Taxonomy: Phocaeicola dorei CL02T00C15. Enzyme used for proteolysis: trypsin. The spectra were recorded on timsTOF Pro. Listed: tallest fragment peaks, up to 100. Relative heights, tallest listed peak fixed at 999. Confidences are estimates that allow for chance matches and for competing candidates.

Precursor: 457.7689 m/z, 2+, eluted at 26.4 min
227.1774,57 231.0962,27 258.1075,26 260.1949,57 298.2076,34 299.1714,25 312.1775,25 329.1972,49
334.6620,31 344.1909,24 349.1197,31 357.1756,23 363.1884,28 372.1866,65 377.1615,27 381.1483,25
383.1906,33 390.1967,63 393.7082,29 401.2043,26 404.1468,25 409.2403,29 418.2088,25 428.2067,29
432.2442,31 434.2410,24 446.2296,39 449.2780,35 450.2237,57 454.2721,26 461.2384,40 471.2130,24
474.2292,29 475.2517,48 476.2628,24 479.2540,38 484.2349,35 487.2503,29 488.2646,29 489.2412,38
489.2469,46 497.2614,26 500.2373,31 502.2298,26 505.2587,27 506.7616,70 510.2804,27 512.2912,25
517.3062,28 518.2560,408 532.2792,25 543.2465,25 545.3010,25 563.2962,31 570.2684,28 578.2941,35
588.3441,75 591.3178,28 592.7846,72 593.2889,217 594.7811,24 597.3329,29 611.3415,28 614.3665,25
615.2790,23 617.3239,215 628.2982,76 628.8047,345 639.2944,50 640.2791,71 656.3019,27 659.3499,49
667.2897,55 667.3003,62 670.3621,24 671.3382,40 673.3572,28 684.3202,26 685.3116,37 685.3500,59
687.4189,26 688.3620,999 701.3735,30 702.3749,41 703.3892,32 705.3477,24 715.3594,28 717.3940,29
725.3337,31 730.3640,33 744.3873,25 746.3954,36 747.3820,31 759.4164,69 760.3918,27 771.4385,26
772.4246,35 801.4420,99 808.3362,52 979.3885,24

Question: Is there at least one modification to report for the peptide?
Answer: No modification to report.

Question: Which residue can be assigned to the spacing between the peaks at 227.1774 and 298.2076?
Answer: A residue mass of 71.0371, that of alanine (A), matches the observed gap of 71.0302.

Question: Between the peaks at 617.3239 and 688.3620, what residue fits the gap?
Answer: Gap 71.0381: alanine (A), residue mass 71.0371.

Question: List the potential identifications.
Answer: LIANLENK, fairly confident, 85%

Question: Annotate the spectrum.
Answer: 688.36: y6, 617.32: y5, 801.44: y7, 372.19: y3-H2O, 390.20: y3, 227.18: b2, 671.34: y6-NH3, 298.21: b3, 299.17: int IAN, 357.18: int NLE

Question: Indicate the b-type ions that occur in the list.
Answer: b2 and b3.

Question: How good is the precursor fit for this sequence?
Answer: Theoretical m/z = 457.7689, thus error = 0.0 ppm.

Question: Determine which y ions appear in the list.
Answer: y3, y5, y6 and y7.

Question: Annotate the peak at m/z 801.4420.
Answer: m/z 801.4420 is labelled y7, which refers to the last 7 residues (IANLENK), charge 1+.